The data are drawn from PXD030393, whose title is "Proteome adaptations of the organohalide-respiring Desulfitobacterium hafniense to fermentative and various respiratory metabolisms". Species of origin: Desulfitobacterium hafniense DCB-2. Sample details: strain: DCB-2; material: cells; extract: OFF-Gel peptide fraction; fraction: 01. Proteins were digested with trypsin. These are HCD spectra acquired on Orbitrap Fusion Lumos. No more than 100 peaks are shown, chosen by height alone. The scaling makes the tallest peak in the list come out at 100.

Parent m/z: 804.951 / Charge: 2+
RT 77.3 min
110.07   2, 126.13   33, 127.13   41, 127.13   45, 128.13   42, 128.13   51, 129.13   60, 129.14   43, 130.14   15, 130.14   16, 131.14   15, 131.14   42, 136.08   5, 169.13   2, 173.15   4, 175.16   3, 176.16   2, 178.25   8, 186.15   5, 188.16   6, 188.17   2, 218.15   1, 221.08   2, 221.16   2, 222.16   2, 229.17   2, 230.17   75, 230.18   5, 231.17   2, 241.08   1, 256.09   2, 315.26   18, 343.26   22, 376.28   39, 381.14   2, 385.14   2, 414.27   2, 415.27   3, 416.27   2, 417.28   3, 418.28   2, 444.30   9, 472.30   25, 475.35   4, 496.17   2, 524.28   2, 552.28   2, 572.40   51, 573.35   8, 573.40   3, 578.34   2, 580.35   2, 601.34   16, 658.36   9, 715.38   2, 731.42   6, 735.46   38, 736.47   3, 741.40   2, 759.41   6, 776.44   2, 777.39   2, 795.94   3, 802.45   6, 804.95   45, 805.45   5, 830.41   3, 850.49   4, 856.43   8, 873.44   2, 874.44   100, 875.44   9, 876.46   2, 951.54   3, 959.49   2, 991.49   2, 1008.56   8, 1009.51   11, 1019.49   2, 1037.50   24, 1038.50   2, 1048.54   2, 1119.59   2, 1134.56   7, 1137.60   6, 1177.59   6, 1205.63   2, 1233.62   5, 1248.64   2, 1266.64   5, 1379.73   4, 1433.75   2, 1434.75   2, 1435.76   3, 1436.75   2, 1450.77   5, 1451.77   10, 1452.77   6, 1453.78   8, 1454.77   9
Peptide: (tmt)-LEEGTDYPVK(tmt) (prob. 0.99)
Modifications: a TMT 6/10/11-plex tag on the N-terminus and a TMT 6/10/11-plex tag on K10
Formula: C67[13C]8H119N13[15N]2O23
Calculated monoisotopic mass: 1607.8812 Da
Backbone bonds with an ion: 9 of 9
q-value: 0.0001
Protein's organism: Desulfitobacterium hafniense
Observed mass: 1607.887 Da
Stretches of unproven order: none
Fragment annotation:
ion	m/z
reporter	126.13
reporter	127.13
reporter	127.13
reporter	128.13
reporter	128.13
reporter	129.13
reporter	129.14
reporter	130.14
reporter	130.14
reporter	131.14
reporter	131.14
Imm-Y	136.08
cleaved tag	230.17
cleaved tag isotope	231.17
a1+	315.26
b1+	343.26
y1+	376.28
a2+	444.30
b2+	472.30
y2+	475.35
y3+	572.40
a3+	573.35
y3+ isotope	573.40
b3+	601.34
b4+	658.36
a5+	731.42
y4+	735.46
y4+ isotope	736.47
b5-H2O+	741.40
b5+	759.41
p-H2O++	795.94
p++	804.95
p++ isotope	805.45
y5+	850.49
b6-H2O+	856.43
b6+	874.44
b6+ isotope	875.44
y6+	951.54
y7+	1008.56
a7+	1009.51
b7-H2O+	1019.49
b7+	1037.50
b7+ isotope	1038.50
y8-H2O+	1119.59
b8+	1134.56
y8+	1137.60
a9+	1205.63
b9+	1233.62
y9-H2O+	1248.64
y9+	1266.64